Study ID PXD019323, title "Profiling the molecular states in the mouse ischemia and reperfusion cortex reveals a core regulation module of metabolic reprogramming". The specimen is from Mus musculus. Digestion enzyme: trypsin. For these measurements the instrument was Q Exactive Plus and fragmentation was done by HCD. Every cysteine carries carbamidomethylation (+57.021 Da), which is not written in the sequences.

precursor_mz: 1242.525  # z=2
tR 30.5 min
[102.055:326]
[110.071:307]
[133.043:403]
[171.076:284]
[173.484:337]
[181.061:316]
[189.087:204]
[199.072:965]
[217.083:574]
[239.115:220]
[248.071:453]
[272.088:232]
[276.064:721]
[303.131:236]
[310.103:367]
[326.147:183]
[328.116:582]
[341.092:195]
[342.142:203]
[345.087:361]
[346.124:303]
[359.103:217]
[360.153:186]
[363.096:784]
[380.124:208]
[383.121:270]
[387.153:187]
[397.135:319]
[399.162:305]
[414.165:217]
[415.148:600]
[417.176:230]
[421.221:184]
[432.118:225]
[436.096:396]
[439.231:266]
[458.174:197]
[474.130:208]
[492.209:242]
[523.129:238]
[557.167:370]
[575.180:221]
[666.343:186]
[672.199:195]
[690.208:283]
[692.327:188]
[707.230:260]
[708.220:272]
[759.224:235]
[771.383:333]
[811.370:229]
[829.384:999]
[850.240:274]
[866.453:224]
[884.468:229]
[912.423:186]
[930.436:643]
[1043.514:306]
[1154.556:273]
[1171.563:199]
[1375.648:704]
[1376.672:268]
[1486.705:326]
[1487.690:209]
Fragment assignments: {"y7": 492.209, "y9": 692.327, "y10": 829.384, "y11": 930.436, "y12": 1043.514, "y13": 1171.563, "y15": 1375.648, "b2": 217.083, "b3": 346.124, "b6": 708.220, "y4-H2O": 303.131, "y5-H2O": 360.153, "y6-H2O": 417.176, "y10-H2O": 811.370, "y11-H2O": 912.423, "y13-NH3": 1154.556, "y16-NH3": 1486.705, "b2-H2O": 199.072, "b3-H2O": 328.116, "b4-H2O": 415.148, "b5-H2O": 575.180, "b6-H2O": 690.208, "b7-H2O": 850.240, "a1": 102.055, "a2": 189.087, "int. TH": 239.115, "int. SC": 248.071, "int. CD": 276.064, "int. THS": 326.147, "int. SCD-H2O": 345.087, "int. SCD": 363.096, "int. CDC": 436.096, "int. LTHS": 439.231, "int. SCDC": 523.129, "imm. H": 110.071, "imm. C(cam)": 133.043}
Best hit: ESESCDCLQGFQLTHSLGGGTGSG
Chance of being right: 0.90
Formula: C99H154N30O41S2 | Calculated mass: 2483.0329 Da | Intensity explained: 67% | Residues whose order the peaks leave open: E1-S2, S4-D6, C7-Q9, G10-F11, S16-L17, G18-G24